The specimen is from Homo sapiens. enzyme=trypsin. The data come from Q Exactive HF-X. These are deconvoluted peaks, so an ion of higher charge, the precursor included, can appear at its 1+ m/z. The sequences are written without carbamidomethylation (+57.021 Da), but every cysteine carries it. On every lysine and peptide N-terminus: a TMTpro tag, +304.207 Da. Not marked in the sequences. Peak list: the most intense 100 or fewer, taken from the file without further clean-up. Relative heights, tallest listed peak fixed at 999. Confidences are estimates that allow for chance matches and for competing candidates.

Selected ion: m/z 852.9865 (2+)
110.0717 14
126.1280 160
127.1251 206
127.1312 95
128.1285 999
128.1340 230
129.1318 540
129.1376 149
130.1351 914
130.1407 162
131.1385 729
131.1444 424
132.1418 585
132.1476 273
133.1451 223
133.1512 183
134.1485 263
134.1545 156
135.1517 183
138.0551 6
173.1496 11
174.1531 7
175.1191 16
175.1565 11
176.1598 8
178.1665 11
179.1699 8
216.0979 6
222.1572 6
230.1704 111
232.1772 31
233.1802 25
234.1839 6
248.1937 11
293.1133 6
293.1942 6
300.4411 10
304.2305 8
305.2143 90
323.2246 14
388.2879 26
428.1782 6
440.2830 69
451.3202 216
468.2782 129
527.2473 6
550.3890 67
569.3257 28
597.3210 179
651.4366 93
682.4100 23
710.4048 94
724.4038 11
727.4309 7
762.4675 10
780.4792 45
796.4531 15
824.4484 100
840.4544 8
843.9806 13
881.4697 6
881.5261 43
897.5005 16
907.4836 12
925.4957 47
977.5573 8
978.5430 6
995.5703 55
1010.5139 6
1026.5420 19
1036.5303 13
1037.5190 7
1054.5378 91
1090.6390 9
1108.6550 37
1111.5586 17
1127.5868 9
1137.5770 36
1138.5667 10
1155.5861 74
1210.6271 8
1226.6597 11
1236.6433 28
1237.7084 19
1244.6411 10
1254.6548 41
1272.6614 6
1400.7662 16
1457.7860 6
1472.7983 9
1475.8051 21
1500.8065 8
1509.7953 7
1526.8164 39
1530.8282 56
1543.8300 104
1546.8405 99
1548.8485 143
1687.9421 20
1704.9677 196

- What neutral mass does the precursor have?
  Neutral mass = 2 × (m/z − 1.00728) = 1703.958 Da.

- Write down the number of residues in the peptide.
  The peptide has 9 residues.

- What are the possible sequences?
  YELNTETVK
Certainty: secure, 99%

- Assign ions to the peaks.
  126.1280	tag reporter
127.1251	tag reporter
127.1312	tag reporter
128.1285	tag reporter
128.1340	tag reporter
129.1318	tag reporter
129.1376	tag reporter
130.1351	tag reporter
130.1407	tag reporter
131.1385	tag reporter
131.1444	tag reporter
132.1418	tag reporter
132.1476	tag reporter
133.1451	tag reporter
133.1512	tag reporter
134.1485	tag reporter
134.1545	tag reporter
135.1517	tag reporter
216.0979	internal NT
305.2143	cleaved tag
440.2830	a1
451.3202	y1
468.2782	b1
550.3890	y2
569.3257	a2
597.3210	b2
651.4366	y3
682.4100	a3
710.4048	b3
762.4675	y4-H2O
780.4792	y4
796.4531	a4
824.4484	b4
843.9806	prec-H2O^2
881.5261	y5
897.5005	a5
907.4836	b5-H2O
925.4957	b5
977.5573	y6-H2O
978.5430	y6-NH3
995.5703	y6
1026.5420	a6
1036.5303	b6-H2O
1037.5190	b6-NH3
1054.5378	b6
1090.6390	y7-H2O
1108.6550	y7
1127.5868	a7
1137.5770	b7-H2O
1138.5667	b7-NH3
1155.5861	b7
1226.6597	a8
1236.6433	b8-H2O
1237.7084	y8
1254.6548	b8
1704.9677	prec

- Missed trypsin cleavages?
  No.

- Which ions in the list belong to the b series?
  b1, b2, b3, b4, b5, b6, b7 and b8.